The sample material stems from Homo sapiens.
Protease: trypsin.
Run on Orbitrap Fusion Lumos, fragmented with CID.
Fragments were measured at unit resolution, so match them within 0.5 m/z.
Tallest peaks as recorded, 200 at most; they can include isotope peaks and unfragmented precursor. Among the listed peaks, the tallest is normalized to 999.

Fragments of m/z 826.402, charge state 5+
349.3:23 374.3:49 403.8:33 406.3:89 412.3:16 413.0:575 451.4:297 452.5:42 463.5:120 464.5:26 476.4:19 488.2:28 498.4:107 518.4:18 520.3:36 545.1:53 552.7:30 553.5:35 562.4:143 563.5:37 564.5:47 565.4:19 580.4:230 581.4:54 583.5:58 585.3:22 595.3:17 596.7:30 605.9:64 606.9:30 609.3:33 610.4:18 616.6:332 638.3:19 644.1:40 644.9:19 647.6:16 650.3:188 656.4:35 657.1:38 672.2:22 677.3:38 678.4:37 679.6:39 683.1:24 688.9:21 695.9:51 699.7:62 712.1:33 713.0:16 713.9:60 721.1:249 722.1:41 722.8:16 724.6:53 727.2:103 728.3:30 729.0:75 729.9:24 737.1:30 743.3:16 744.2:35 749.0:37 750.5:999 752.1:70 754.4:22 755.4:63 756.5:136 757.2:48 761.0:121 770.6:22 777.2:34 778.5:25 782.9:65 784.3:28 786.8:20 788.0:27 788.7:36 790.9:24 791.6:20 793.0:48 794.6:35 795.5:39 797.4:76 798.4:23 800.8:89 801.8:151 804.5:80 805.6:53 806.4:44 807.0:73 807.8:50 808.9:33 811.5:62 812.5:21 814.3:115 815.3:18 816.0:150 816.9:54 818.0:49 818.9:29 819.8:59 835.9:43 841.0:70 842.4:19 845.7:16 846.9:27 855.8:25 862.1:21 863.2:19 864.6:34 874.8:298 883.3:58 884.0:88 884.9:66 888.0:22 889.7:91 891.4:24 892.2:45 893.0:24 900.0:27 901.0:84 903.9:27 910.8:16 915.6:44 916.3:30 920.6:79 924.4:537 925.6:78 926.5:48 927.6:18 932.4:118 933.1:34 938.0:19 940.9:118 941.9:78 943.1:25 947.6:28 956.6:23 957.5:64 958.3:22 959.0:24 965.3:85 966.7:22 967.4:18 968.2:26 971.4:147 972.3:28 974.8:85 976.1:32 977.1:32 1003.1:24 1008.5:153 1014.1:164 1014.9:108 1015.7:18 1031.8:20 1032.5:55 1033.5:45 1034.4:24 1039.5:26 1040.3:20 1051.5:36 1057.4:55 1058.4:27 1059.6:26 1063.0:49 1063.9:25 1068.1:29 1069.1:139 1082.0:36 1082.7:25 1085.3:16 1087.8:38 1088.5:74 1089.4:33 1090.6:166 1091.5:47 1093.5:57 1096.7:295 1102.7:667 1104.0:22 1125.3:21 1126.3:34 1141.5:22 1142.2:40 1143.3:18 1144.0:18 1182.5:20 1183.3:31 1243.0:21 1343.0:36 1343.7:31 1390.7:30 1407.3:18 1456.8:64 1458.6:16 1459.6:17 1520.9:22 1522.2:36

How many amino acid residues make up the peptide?
32 residues in total.

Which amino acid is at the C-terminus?
Residue: lysine (K).

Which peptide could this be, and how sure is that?
[+304.2071]-AHIANPSGASTEC[+57.0215]FVTDNADGTYQVEYTPFEK[+304.2071]
Estimated confidence: 0.99

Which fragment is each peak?
| m/z | ion |
|---|---|
| 406.3 | b5(2+) |
| 413.0 | y4(2+) |
| 451.4 | y1 |
| 452.5 | y1 M+1 |
| 463.5 | y5(2+) |
| 498.4 | b7(2+) |
| 562.4 | b9(2+) or y2-H2O |
| 580.4 | y2 |
| 581.4 | y2 M+1 |
| 721.1 | b12(2+) |
| 727.2 | y3 |
| 728.3 | y3 M+1 |
| 800.8 | b13(2+) |
| 804.5 | y10(2+) |
| 811.5 | b5 |
| 812.5 | b5 M+1 |
| 924.4 | b15(2+) |
| 940.9 | y13(2+) |
| 974.8 | b16(2+) |

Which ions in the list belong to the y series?
y1, y2, y3, y4, y5, y10 and y13.

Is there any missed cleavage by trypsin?
It has none.

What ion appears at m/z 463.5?
m/z 463.5 is labelled y5(2+), which refers to the last 5 residues (TPFEK), charge 2+.

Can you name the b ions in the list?
b5, b7, b12, b13, b15 and b16.